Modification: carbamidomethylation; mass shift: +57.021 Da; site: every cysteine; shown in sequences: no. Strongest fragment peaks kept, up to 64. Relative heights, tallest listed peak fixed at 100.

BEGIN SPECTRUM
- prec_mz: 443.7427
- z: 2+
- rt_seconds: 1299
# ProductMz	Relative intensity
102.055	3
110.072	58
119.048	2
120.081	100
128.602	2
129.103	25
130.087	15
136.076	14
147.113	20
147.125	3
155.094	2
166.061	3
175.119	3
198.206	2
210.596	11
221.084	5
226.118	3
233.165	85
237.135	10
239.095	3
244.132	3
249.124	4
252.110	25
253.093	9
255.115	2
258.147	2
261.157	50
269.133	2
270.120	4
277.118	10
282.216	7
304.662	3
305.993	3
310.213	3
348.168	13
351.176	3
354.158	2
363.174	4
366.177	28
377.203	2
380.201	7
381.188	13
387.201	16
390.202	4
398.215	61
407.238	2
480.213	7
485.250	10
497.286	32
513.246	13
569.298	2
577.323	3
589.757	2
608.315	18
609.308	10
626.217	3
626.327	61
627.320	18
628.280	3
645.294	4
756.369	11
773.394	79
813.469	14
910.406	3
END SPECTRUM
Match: IFEVHNK, probability 0.99
Mods: none | Chemical formula: C41H63N11O11 | Theoretical neutral mass: 885.4709 Da | Mass error: -0.0 ppm | Share of listed intensity explained: 81% | Bond coverage: 6 of 6 | Protein match: ABC-type transport system, ATP-binding protein (CD630_01700, Q18CQ9) | Protein positions: 233-239 | Order not shown by the fragments: none
Fragment ions: 102.06 -> imm. E, 110.07 -> imm. H, 120.08 -> imm. F, 129.10 -> y(1)-18, 130.09 -> y(1)-17, 147.11 -> y(1), 233.17 -> a(2), 237.14 -> internal-VH, 244.13 -> y(2)-17, 249.12 -> internal-FE-28, 252.11 -> internal-HN, 261.16 -> b(2), 277.12 -> internal-FE, 304.66 -> b(5)-18^2+, 348.17 -> internal-EVH-18, 351.18 -> internal-VHN, 366.18 -> internal-EVH, 381.19 -> y(3)-17, 387.20 -> y(6)^2+, 390.20 -> b(3), 398.22 -> y(3), 497.29 -> y(4), 513.25 -> internal-FEVH, 608.32 -> b(5)-18, 626.33 -> b(5), 756.37 -> y(6)-17, 773.39 -> y(6)

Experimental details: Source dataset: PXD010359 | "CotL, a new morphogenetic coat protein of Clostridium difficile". Material from Clostridioides difficile 630 was analysed. Sample details: strain: 630; material: spores; extract: total spore proteins, urea 8 M. Cleaved with trypsin. The fragmentation method was HCD, and the measurements were made on Q Exactive HF.